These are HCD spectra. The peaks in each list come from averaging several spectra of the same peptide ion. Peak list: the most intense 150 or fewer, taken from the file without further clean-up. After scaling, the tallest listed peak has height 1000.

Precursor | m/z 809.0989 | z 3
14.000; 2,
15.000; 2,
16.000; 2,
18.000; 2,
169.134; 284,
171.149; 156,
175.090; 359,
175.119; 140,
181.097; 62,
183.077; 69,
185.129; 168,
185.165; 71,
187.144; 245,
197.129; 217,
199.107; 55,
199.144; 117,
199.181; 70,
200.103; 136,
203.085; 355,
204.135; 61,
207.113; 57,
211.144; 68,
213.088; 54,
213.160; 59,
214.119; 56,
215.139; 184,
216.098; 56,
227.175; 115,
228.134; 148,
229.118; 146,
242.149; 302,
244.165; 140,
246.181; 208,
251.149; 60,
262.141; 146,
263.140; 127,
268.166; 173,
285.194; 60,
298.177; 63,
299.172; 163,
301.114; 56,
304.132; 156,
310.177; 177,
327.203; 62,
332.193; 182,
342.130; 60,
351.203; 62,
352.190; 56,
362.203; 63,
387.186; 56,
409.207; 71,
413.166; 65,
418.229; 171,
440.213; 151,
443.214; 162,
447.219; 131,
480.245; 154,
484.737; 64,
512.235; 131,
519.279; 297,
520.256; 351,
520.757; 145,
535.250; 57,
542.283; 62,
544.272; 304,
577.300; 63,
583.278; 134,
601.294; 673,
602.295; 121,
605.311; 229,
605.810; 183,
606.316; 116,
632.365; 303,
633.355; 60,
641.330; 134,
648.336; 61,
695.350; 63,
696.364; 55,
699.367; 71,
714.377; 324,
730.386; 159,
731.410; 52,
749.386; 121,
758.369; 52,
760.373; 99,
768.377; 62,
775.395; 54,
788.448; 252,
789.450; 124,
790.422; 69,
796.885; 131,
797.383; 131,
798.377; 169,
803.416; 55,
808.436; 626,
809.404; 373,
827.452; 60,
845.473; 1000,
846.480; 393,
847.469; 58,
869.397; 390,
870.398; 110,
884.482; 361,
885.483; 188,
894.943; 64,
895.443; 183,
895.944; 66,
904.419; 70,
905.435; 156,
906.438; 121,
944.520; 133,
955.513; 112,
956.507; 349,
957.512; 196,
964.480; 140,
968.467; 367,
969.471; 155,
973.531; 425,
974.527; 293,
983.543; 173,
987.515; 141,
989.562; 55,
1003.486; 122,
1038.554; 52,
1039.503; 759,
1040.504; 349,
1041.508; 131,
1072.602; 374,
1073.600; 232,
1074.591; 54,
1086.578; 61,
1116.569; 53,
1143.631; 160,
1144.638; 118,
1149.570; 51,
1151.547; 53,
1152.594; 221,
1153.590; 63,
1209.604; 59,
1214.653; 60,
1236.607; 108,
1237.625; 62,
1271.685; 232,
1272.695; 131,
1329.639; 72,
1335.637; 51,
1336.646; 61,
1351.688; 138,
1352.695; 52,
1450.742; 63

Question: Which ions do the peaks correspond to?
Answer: 171.149 a2 | 199.144 b2 | 204.135 y2 | 268.166 internal LGP | 301.114 internal N(+0.98)GAG | 310.177 b3-H2O | 332.193 y4 | 387.186 internal SGEI | 443.214 b4 | 447.219 y5 | 542.283 b5 | 544.272 y6 | 601.294 y7 | 602.295 y7 13C | 714.377 y8 | 803.416 prec-NH3^3 | 827.452 y9 | 884.482 y10 | 885.483 y10 13C | 983.543 y11 | 1038.554 b10-H2O | 1329.639 b13

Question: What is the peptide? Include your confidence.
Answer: VVEDVSLTVNSGEIVGLLGPN(+0.98)GAGK
Probability: 0.99
Not ruled out: -

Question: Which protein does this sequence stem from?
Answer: Lipopolysaccharide export system ATP-binding protein LptB (lptB, P0A9V1), residues 18 to 42.

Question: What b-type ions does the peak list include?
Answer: b2, b4, b5 and b13.

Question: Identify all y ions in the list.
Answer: y2, y4, y5, y6, y7, y8, y9, y10 and y11.

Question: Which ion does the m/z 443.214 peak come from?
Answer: At m/z 443.214: b4, corresponding to the first 4 residues (VVED), charge 1+.